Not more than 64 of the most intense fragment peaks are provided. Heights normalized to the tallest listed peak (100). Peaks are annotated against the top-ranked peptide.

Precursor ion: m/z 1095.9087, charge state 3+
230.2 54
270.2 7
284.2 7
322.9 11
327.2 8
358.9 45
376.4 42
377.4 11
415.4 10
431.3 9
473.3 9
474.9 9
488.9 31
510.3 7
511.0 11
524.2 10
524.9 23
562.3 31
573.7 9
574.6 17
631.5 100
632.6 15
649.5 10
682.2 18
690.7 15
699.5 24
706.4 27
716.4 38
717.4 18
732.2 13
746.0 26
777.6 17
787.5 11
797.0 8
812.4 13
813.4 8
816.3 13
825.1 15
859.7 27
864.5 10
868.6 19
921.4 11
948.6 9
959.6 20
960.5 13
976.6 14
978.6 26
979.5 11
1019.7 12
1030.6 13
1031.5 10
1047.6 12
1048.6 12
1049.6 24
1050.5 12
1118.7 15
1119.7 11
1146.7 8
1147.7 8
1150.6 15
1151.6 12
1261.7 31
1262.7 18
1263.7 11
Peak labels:
ion	m/z
b9++	631.5
b4++	358.9
y1+	376.4
b4+	716.4
y2+	562.3
b9+	1261.7
b6++	488.9
y4+	706.4
b14-H2O++	859.7
y8+	978.6
b11++	746.0
y9+	1049.6
b16-H2O++ or b6-NH3+	959.6
b14++	868.6
b10++	682.2
b4+ M+1	717.4
b9+ M+1	1262.7
y5+	777.6
b13++	825.1
a8+	1118.7
y10+	1150.6
b6+	976.6
b5-NH3+	812.4
b7-NH3+	1030.6
y9+ M+1	1050.5
b7+	1047.6
y10+ M+1	1151.6
y11+	1263.7
y7+	921.4
y8+ M+1	979.5
y1+ M+1	377.4
y6+	864.5
b5++	415.4
b7-NH3+ M+1	1031.5
y3+	649.5
a6+	948.6
b2+	473.3
b5-NH3+ M+1	813.4
b8+	1146.7
Likeliest peptide: [TMT6plex]-SRQDLFAVDTQTGSVTSLTAGGSAGSWK[TMT6plex]
Match confidence: 99%
Calculated mass: 3284.7043 Da | Mass error: -0.0 ppm | Backbone bonds with an ion: 22 of 27 | Source protein: Acylamino-acid-releasing enzyme (Apeh, Q8R146) | Observed mass: 3284.704 Da | Order taken from the database: S1-R2, Q3-D4, T12-G13, V15-S17

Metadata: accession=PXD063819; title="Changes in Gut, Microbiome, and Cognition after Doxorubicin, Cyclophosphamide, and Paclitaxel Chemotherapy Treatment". Taxonomy: Mus musculus. Protease: trypsin. Spectra from Orbitrap Eclipse. The fragment scans are low resolution (about ±0.5 m/z).